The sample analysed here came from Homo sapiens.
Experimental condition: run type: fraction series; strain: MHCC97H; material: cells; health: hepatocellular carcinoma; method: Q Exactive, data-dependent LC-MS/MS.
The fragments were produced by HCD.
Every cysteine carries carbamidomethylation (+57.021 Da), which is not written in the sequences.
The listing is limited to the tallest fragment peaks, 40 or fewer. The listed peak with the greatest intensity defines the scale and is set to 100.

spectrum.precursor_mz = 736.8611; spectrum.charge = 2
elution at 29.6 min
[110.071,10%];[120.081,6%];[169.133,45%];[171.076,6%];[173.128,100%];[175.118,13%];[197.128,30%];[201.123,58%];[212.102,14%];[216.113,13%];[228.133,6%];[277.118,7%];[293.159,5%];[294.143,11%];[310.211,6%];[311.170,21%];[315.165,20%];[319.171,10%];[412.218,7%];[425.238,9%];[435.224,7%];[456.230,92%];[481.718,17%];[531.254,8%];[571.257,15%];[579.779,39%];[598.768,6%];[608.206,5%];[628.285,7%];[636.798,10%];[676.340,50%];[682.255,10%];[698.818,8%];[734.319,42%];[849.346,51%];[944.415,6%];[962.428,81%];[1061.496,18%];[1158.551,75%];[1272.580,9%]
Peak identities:
175.12 → y1
319.17 → y3
456.23 → y4
571.26 → y5
734.32 → y6
849.35 → y7
962.43 → y8
481.72 → y8++
1061.50 → y9
531.25 → y9++
1158.55 → y10
579.78 → y10++
636.80 → y11++
201.12 → b2
315.17 → b3
412.22 → b4
944.42 → y8-H2O
628.29 → y11-NH3++
173.13 → a2
169.13 → PV-CO internal
197.13 → PV internal
212.10 → NP internal
228.13 → LN internal
310.21 → PVL internal
311.17 → NPV internal
425.24 → PVLD internal
110.07 → imm H
Top hit: SLNPVLDYDHGSR (confidence 99%)
Modifications: none
Elemental formula: C63H97N19O22
Mass error: +1.4 ppm
Share of listed intensity explained: 85%
Taxon: Homo sapiens
Observed mass: 1471.708 Da